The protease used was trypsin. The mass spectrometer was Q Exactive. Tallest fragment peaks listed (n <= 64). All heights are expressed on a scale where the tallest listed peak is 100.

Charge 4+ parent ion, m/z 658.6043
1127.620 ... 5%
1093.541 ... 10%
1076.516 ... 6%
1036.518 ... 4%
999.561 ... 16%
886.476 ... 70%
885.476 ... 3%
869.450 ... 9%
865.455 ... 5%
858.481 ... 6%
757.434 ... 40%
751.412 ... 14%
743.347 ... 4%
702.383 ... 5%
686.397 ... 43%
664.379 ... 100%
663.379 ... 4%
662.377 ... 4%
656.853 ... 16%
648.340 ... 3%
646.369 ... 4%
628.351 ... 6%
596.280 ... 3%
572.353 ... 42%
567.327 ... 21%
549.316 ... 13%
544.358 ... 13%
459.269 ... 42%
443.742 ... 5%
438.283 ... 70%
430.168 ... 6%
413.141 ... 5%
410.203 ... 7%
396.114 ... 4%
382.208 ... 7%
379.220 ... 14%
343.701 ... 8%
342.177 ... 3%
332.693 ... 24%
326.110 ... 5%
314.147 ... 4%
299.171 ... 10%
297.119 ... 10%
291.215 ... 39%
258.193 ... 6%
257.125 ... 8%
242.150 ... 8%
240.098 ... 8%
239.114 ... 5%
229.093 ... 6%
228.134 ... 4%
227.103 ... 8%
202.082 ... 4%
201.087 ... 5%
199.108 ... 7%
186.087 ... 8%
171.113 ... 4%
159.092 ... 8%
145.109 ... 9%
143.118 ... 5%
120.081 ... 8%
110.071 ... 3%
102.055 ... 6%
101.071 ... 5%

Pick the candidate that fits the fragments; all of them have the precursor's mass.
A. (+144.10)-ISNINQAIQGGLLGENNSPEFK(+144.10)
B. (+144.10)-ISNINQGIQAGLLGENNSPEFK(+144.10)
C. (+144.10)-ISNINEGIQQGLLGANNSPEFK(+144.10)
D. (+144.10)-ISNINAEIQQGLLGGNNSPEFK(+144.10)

Option: D; peptide: (+144.10)-ISNINAEIQQGLLGGNNSPEFK(+144.10). Matched b and y ions by option: 12 for A, 11 for B, 11 for C and 17 for D.

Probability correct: 0.99
Peaks accounted for: 101.07 -> immonium Q, 102.06 -> immonium E, 120.08 -> immonium F, 143.12 -> internal GL-CO, 145.11 -> whole tag, 171.11 -> internal GL, 186.09 -> internal NA, 199.11 -> internal PE-CO, 201.09 -> internal AE, 202.08 -> internal SN, 227.10 -> internal PE, 228.13 -> internal NI, 229.09 -> internal NN, 242.15 -> internal IQ, 257.13 -> internal QQ, 258.19 -> b(1), 291.22 -> y(1), 299.17 -> internal INA, 314.15 -> internal QQG, 332.69 -> y(4)(2+), 342.18 -> internal NIN, 438.28 -> y(2), 459.27 -> b(3), 544.36 -> a(4), 549.32 -> y(3)-H2O, 567.33 -> y(3), 572.35 -> b(4), 646.37 -> y(4)-H2O, 664.38 -> y(4), 686.40 -> b(5), 751.41 -> y(5), 757.43 -> b(6), 858.48 -> a(7), 865.46 -> y(6), 869.45 -> b(7)-NH3, 886.48 -> b(7), 999.56 -> b(8), 1036.52 -> y(8), 1076.52 -> y(9)-NH3, 1093.54 -> y(9), 1127.62 -> b(9)